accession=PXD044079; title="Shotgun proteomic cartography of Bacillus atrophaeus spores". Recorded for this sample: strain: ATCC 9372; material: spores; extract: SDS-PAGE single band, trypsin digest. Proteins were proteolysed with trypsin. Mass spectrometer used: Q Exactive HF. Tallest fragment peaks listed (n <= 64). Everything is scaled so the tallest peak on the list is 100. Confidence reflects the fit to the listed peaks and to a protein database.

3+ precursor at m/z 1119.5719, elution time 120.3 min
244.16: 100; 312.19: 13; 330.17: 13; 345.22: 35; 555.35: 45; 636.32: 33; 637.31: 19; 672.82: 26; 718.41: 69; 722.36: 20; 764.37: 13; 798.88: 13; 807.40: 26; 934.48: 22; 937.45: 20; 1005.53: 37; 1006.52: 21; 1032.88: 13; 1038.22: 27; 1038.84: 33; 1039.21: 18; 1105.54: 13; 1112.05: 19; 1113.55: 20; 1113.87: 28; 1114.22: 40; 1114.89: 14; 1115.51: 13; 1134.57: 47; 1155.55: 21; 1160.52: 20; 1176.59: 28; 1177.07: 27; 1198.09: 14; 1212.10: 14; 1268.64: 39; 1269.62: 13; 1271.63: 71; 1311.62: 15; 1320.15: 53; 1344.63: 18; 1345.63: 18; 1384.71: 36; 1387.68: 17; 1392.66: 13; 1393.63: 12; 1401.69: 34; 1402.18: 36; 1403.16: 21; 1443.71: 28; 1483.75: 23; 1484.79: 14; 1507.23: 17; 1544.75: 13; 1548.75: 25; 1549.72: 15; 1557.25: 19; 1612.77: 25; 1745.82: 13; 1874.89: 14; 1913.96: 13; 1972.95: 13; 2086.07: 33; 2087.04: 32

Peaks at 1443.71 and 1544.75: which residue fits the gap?
The peaks are 101.04 apart, matching threonine (T) with residue mass 101.05.

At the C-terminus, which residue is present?
That is lysine (K).

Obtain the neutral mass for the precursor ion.
3355.694 Da. Working: subtract the proton mass 1.00728 from the m/z, then multiply by 3.

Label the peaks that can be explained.
* 244.16 = y2
* 312.19 = int(PIT)
* 330.17 = int(SIE)
* 345.22 = y3
* 555.35 = y5
* 636.32 = y11++
* 637.31 = b11++
* 672.82 = b12++
* 718.41 = y6
* 722.36 = b13++
* 764.37 = b14-NH3++
* 807.40 = b15-H2O++
* 934.48 = y8
* 937.45 = b17++
* 1005.53 = y9
* 1112.05 = b20++
* 1113.55 = prec-H2O+++
* 1134.57 = y10
* 1160.52 = b10
* 1176.59 = b21++
* 1212.10 = b22++
* 1271.63 = y11
* 1311.62 = b24-NH3++
* 1320.15 = b24++
* 1344.63 = b12
* 1345.63 = b12 M+1
* 1384.71 = y12
* 1392.66 = b25-H2O++
* 1401.69 = b25++
* 1443.71 = b13
* 1544.75 = b14
* 1548.75 = b28-NH3++
* 1557.25 = b28++
* 1913.96 = y17
* 1972.95 = b18
* 2086.07 = b19

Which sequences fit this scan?
EDERSPLGFELAVTSIEVIHEATDYPITPK, confident, 99%

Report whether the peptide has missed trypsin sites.
1 found, after R4.

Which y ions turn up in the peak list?
y2, y3, y5, y6, y8, y9, y10, y11, y12 and y17.